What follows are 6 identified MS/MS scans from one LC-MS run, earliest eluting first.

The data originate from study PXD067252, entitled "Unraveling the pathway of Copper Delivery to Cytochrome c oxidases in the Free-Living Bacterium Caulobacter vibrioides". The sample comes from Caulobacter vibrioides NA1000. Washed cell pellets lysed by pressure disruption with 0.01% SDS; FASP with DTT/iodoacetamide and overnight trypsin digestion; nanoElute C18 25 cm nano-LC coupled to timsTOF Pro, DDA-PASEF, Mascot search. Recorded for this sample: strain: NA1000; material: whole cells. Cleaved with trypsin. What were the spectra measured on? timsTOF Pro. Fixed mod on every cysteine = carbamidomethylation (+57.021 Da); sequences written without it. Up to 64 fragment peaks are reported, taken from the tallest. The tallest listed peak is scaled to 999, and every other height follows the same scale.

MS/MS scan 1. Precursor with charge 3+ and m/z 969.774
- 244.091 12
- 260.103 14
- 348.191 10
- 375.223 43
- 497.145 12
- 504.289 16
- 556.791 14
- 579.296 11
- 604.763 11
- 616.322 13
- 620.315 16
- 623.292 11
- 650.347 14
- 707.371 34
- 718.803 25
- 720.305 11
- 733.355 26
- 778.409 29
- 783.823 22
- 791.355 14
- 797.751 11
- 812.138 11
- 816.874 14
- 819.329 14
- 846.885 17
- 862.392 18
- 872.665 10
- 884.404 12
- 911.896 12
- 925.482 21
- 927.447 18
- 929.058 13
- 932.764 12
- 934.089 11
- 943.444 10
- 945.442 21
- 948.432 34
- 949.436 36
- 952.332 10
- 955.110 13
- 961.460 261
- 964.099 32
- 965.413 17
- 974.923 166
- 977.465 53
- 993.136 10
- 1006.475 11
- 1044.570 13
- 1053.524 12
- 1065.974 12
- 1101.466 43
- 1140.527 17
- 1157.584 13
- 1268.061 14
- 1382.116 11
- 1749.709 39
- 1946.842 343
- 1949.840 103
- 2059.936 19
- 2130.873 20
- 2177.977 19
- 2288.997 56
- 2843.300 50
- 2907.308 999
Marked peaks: 2907.308 = prec | 1946.842 = y17 | 961.460 = b8 | 2288.997 = y20 | 375.223 = y3 | 948.432 = prec-CH4SO+++ | 707.371 = y6 | 964.099 = prec-NH3+++ | 778.409 = y7 | 733.355 = b6 | 718.803 = y12++ | 925.482 = y8 | 862.392 = b7 | 965.413 = y17-NH3++ | 650.347 = y5 | 1157.584 = b10 | 579.296 = b10++ | 943.444 = b8-H2O
Proposed sequence: FKDEVNEVPVGQECGM[+15.9949]M[+15.9949]FAGFQDIK
Assignment confidence: 90%
Other candidates: nothing close
Elemental formula: C126H191N31O42S3
Observed mass: 2906.300 Da

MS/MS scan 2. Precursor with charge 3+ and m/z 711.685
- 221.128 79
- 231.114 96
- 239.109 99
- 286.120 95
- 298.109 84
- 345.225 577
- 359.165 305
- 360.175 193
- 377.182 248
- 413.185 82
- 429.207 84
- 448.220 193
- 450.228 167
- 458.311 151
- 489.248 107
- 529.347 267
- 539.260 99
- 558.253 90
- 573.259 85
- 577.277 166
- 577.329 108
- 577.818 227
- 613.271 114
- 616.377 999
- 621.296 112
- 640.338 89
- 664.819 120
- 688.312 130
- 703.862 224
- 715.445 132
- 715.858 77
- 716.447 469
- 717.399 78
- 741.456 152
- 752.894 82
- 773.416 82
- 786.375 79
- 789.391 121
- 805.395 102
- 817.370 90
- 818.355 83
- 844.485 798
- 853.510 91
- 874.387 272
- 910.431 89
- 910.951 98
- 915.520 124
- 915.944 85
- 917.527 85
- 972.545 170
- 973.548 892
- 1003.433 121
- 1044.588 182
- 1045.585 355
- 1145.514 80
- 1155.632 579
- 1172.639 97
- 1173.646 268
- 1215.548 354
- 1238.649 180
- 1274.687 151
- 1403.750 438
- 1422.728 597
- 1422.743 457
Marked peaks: 1215.548 = y12 | 874.387 = y8 | 664.819 = y13++ | 613.271 = y5 | 805.395 = b8 | 817.370 = y7 | 910.431 = y18++
Proposed sequence: AIETGSFVLAAAQGGFHEDGR
Assignment confidence: 90%
Other candidates: nothing close
Elemental formula: C93H141N27O31
Observed mass: 2132.033 Da
Probable second peptide in the scan: FTQAGAEVSALLGR [z=2] - 345.225 = y3 | 377.182 = b3 | 448.220 = b4 | 458.311 = y4 | 529.347 = y5 | 616.377 = y6 | 715.445 = y7 | 844.485 = y8 | 915.520 = y9 | 972.545 = y10

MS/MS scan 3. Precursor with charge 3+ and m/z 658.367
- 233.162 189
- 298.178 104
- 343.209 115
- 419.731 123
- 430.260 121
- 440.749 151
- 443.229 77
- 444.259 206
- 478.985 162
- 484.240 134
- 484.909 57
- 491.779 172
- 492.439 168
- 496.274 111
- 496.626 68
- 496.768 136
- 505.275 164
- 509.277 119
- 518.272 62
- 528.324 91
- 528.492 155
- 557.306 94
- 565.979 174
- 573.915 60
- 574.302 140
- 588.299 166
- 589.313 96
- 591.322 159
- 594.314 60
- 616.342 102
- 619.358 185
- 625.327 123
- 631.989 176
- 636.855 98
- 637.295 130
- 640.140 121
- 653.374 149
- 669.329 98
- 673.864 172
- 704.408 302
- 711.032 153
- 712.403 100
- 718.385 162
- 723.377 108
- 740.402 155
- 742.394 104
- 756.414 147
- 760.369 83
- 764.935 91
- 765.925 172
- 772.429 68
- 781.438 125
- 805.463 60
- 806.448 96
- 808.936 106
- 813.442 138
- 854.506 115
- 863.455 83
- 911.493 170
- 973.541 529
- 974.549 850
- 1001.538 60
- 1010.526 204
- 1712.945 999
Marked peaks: 1712.945 = y16 | 973.541 = y9 | 704.408 = y6 | 444.259 = y4 | 233.162 = a2 | 491.779 = b9-H2O++ | 591.322 = y5 | 756.414 = b14-H2O++ | 574.302 = y5-NH3 | 484.240 = internal PSLAD | 343.209 = y3 | 298.178 = internal LPS | 764.935 = y14++ | 443.229 = internal ADKQ | 805.463 = y7
Proposed sequence: FLPSLADKQPATLFTPAR
Assignment confidence: 90%
Other candidates: nothing close
Elemental formula: C92H145N23O25
Observed mass: 1972.079 Da

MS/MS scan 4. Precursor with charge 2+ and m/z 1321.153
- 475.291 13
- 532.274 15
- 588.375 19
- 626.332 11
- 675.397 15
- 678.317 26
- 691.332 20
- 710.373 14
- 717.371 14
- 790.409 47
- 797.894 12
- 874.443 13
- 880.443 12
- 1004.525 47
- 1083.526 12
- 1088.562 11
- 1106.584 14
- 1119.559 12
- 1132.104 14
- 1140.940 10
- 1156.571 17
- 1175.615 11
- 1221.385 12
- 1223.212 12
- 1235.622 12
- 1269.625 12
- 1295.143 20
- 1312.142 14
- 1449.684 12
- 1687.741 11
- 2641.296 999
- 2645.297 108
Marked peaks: 2641.296 = prec | 790.409 = b7 | 1004.525 = b9 | 588.375 = y5 | 675.397 = y6 | 1312.142 = prec-H2O++ | 475.291 = y4 | 1449.684 = y14
Proposed sequence: LYEGDVLTLTSTNGGACVDSLNITK
Assignment confidence: 90%
Other candidates: nothing close
Elemental formula: C112H185N29O42S
Observed mass: 2640.291 Da

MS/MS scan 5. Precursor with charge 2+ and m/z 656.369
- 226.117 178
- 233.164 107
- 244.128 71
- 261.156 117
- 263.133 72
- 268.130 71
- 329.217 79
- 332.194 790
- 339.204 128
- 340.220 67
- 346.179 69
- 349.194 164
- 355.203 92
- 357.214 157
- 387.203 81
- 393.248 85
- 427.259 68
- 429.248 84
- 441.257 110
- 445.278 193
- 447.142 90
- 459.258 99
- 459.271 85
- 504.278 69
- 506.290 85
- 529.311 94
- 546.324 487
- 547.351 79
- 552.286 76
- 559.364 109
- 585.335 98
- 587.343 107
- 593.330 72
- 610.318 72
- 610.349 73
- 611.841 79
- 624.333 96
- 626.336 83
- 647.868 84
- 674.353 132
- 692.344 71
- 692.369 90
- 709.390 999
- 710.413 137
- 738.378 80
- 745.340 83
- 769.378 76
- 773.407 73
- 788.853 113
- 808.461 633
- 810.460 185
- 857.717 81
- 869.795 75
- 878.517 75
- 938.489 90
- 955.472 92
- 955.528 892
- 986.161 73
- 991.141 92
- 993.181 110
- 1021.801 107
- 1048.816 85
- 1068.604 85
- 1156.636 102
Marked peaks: 709.390 = y6 | 955.528 = y8 | 332.194 = y3 | 808.461 = y7 | 546.324 = y5 | 445.278 = y4 | 226.117 = b3-H2O | 357.214 = b4 | 339.204 = b4-H2O | 585.335 = b6-H2O | 355.203 = y6++ | 692.369 = y6-NH3 | 938.489 = y8-NH3 | 1068.604 = y9 | 647.868 = prec-NH3++ | 329.217 = a4 | 244.128 = b3 | 504.278 = b5
Proposed sequence: GVSLFVYTLNAK
Assignment confidence: 99%
Other candidates: nothing close
Elemental formula: C62H98N14O17
Observed mass: 1310.723 Da

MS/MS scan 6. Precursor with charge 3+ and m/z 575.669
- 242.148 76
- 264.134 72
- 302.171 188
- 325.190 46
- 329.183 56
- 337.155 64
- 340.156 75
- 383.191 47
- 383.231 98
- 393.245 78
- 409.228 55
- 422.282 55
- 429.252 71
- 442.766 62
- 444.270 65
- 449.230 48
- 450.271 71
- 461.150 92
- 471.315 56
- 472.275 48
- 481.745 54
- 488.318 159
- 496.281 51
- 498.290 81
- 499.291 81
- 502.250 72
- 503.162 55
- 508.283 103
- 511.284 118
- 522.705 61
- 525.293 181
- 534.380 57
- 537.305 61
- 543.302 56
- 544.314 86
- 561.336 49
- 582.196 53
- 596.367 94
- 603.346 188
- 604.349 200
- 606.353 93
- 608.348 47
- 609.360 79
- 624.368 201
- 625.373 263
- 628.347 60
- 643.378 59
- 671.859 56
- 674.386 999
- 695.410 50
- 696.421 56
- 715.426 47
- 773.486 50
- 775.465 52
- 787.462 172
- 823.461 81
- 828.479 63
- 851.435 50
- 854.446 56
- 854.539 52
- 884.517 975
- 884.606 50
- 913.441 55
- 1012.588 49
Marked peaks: 674.386 = y6 | 884.517 = y8 | 624.368 = b6-H2O | 302.171 = y5++ | 603.346 = y5 | 525.293 = b5-H2O | 787.462 = y7 | 488.318 = y4 | 823.461 = b8-H2O | 609.360 = internal PIADVI | 242.148 = b2 | 442.766 = y8++ | 329.183 = y6-NH3++ | 695.410 = b7-H2O | 1012.588 = y9 | 325.190 = b3-H2O
Proposed sequence: QLTLSVAQPIADVITR
Assignment confidence: 90%
Other candidates: nothing close
Elemental formula: C76H133N21O24
Observed mass: 1723.985 Da